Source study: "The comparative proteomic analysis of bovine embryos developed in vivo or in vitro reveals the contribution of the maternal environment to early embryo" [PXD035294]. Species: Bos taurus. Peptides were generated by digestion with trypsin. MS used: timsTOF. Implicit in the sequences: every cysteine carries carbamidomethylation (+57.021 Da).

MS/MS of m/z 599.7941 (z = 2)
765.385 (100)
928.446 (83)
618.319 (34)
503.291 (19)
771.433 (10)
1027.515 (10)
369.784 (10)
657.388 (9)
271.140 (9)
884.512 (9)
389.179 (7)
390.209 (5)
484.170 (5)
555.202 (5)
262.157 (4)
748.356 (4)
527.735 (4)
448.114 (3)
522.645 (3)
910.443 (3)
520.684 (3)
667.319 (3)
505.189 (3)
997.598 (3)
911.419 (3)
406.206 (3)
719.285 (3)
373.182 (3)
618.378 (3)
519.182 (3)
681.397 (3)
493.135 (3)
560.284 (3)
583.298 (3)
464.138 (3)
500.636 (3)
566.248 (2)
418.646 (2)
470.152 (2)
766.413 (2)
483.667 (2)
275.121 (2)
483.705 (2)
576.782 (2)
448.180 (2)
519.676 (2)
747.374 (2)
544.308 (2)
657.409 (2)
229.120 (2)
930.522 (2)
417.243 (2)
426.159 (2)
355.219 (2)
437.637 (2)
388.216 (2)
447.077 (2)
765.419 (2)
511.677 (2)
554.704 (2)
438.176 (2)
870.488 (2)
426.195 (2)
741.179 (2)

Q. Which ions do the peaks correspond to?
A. 390.21 (y3) | 503.29 (y4) | 618.32 (y5) | 765.39 (y6) | 928.45 (y7) | 1027.52 (y8) | 271.14 (b3) | 373.18 (y3-17) | 747.37 (y6-18) | 748.36 (y6-17) | 910.44 (y7-18) | 911.42 (y7-17)

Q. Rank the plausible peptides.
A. GNVYFDLQSR
Conf.: near certain, 99%
Probable second peptide in the scan: EAIINLATQPK [z=2] - 544.31 (y5) | 657.39 (y6) | 771.43 (y7) | 884.51 (y8) | 997.60 (y9)